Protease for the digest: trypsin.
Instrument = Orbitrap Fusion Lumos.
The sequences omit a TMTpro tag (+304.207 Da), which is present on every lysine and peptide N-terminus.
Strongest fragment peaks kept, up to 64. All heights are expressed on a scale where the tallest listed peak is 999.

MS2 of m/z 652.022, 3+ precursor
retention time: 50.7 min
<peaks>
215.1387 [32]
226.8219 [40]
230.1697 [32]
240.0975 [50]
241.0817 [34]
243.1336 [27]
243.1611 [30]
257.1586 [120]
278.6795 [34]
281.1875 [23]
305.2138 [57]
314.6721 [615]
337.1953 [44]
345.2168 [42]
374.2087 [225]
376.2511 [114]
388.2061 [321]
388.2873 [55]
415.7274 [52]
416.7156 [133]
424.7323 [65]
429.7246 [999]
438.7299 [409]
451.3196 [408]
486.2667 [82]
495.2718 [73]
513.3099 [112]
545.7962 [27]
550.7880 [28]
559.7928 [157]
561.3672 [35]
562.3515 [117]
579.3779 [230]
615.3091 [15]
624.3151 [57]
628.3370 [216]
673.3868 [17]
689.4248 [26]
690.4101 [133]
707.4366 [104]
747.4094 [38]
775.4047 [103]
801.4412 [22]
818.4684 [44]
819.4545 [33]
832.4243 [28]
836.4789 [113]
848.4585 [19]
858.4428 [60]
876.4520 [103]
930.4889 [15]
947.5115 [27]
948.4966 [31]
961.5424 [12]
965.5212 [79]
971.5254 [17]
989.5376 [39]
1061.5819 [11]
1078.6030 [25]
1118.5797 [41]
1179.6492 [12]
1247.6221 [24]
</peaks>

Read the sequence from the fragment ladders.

The precursor is at m/z 652.022, its charge is 3+, and its neutral mass is 1953.044 Da.

y ions in order from the C-terminus, measured from water plus a proton (19.018):
y1 451.3196: +432.3018 = K(+304.21)
y2 579.3779: +128.0583 = Q
y3 707.4366: +128.0587 = Q
y4 836.4789: +129.0423 = E
y5 965.5212: +129.0423 = E
y6 1078.6030: +113.0818 = L/I
y7 1179.6492: +101.0462 = T
Last y -> MH+ (whole peptide): 774.40 = an unassigned stretch

b ladder (N-terminus first), start = proton (1.007):
b1 376.2511: +375.2438 = A with the terminal +304.21
b2 513.3099: +137.0588 = H
b3 628.3370: +115.0271 = D
b4 775.4047: +147.0677 = F
b5 876.4520: +101.0473 = T
b6 989.5376: +113.0856 = L/I
b7 1118.5797: +129.0421 = E
b8 1247.6221: +129.0424 = E
Going from the last b ion to the whole peptide (MH+ minus water): 688.42 = an unassigned stretch

Answer: the peptide is AHDFTLEEQQK, with calculated mass 1953.045 Da. Note that the steps do not separate L from I.

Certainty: 99%
Peak identities: 451.3196: y1 | 579.3779: y2 | 707.4366: y3 | 836.4789: y4 | 965.5212: y5 | 1078.6030: y6 | 1179.6492: y7 | 376.2511: b1 | 513.3099: b2 | 257.1586: b2++ | 628.3370: b3 | 314.6721: b3++ | 775.4047: b4 | 388.2061: b4++ | 876.4520: b5 | 438.7299: b5++ | 989.5376: b6 | 495.2718: b6++ | 1118.5797: b7 | 559.7928: b7++ | 1247.6221: b8 | 624.3151: b8++ | 561.3672: y2-H2O | 562.3515: y2-NH3 | 689.4248: y3-H2O | 690.4101: y3-NH3 | 818.4684: y4-H2O | 819.4545: y4-NH3 | 947.5115: y5-H2O | 948.4966: y5-NH3 | 1061.5819: y6-NH3 | 858.4428: b5-H2O | 429.7246: b5-H2O++ | 971.5254: b6-H2O | 486.2667: b6-H2O++ | 550.7880: b7-H2O++ | 615.3091: b8-H2O++ | 747.4094: a4 | 848.4585: a5 | 961.5424: a6 | 215.1387: internal-TL | 243.1336: internal-LE | 305.2138: tag ion